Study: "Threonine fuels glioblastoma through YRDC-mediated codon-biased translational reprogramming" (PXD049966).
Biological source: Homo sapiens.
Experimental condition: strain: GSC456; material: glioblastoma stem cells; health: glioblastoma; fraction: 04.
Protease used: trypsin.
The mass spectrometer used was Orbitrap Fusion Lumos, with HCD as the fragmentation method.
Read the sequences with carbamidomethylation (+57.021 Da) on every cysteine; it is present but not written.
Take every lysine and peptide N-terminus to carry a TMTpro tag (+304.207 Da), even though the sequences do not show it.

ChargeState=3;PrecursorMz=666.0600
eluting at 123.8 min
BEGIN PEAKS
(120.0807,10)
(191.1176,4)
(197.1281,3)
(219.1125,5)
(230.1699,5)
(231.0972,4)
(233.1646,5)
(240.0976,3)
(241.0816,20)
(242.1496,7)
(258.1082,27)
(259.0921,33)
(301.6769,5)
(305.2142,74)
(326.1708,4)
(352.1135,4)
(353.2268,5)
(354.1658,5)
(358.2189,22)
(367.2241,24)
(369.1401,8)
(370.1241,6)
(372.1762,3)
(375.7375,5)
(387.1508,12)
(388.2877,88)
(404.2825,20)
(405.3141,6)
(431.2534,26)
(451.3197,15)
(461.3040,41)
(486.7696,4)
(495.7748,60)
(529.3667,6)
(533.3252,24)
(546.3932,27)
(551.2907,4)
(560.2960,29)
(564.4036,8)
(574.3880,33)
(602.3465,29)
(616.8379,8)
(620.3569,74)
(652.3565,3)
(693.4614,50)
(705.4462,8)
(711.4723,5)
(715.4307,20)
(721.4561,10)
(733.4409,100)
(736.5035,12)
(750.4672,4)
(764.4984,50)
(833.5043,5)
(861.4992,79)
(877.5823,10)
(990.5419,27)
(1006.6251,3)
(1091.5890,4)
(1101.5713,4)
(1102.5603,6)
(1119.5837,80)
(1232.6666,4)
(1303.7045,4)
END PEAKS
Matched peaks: no ion series assigned
Leading candidate: unknown